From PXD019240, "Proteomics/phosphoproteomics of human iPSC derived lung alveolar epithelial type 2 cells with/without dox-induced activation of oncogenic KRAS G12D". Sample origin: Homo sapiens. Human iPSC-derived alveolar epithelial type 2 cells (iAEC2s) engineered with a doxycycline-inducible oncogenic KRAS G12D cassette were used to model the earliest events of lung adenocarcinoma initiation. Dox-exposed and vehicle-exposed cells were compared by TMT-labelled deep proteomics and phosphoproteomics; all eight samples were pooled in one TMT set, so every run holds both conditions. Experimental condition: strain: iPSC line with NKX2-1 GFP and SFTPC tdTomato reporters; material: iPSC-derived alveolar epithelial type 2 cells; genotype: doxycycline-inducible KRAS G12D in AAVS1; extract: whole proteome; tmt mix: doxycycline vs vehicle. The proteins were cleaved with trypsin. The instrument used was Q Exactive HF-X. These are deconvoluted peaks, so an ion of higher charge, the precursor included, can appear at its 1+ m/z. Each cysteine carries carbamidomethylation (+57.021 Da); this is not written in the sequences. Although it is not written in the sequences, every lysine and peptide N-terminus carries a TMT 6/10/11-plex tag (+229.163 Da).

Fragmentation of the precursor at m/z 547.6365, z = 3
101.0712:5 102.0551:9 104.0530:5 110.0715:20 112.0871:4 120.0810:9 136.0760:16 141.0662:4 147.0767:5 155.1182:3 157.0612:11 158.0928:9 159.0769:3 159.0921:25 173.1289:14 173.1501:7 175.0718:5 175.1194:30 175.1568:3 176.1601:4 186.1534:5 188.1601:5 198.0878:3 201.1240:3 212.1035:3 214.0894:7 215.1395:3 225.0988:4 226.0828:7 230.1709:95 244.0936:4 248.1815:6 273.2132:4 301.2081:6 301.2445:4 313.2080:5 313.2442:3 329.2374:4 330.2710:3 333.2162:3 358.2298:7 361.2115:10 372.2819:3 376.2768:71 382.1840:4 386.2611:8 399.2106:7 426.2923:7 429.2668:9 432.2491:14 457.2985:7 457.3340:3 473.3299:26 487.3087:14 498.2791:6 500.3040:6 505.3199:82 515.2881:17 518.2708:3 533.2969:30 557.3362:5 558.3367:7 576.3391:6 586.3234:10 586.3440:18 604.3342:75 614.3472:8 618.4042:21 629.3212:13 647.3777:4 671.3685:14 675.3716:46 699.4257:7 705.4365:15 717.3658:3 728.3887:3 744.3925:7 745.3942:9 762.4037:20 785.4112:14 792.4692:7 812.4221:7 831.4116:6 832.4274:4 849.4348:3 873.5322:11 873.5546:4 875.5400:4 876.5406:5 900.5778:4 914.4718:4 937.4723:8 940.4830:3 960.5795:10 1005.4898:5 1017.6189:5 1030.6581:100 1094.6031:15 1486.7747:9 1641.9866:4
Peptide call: MATAASSSSLEK
Probability: 0.99
Other contenders: nothing close
Formula: C63[13C]8H123N15[15N]2O24S | Theoretical neutral mass: 1639.8857 Da | Precursor mass error: +1.2 ppm | Bonds covered: 11 of 11 | Precursor neutral mass: 1639.888 Da | Stretches of unproven order: none
Peaks accounted for: 230.1709 = tag ion, 505.3199 = y2, 604.3342 = b4, 376.2768 = y1, 675.3716 = b5, 533.2969 = b3, 618.4042 = y3, 762.4037 = b6, 515.2881 = b3-H2O, 705.4365 = y4, 487.3087 = y2-H2O, 432.2491 = b2, 361.2115 = b1, 586.3234 = b4-H2O, 102.0551 = immonium E, 792.4692 = y5, 744.3925 = b6-H2O, 576.3391 = a4, 1005.4898 = b9-H2O, 104.0530 = immonium M, 647.3777 = a5, 849.4348 = b7, 333.2162 = a1